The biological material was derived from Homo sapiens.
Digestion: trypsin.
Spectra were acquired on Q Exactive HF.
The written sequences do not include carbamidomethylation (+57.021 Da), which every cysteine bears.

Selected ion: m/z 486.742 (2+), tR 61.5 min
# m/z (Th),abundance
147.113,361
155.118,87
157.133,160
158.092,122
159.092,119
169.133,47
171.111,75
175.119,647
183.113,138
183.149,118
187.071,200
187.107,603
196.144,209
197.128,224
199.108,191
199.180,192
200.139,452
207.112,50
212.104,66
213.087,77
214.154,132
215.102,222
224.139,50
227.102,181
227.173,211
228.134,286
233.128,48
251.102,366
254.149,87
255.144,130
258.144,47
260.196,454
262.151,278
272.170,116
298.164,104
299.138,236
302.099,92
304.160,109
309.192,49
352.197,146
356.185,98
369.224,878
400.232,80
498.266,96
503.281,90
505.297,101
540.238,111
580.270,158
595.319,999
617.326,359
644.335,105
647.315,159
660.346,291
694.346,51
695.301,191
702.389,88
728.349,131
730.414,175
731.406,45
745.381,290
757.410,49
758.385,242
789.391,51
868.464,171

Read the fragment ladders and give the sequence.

With a charge of 2+, the precursor at m/z 486.742 amounts to 971.469 Da as a neutral molecule.

y ions, from the C-terminus, starting at water plus a proton (19.018):
y1 175.119: +156.101 = R
y2 272.170: +97.051 = P
y3 369.224: +97.054 = P
y4 498.266: +129.042 = E
y5 595.319: +97.053 = P
y6 758.385: +163.066 = Y
Last y ion to whole peptide (MH+): 214.09 = possibly D + V (order not shown)

What the steps support is {214.09}YPEPPR; they leave the rest open.

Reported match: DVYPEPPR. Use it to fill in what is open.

214.09: DV, 214.095 by calculation
The peptide's calculated mass is 971.471 Da.

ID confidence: 99%
Peak identities: y1-NH3 = 158.092; y1 = 175.119; a2 = 187.107; b2 = 215.102; y2-NH3 = 255.144; y2 = 272.170; y5 2+ = 298.164; y3-NH3 = 352.197; y3 = 369.224; y4 = 498.266; y5 = 595.319; y6 = 758.385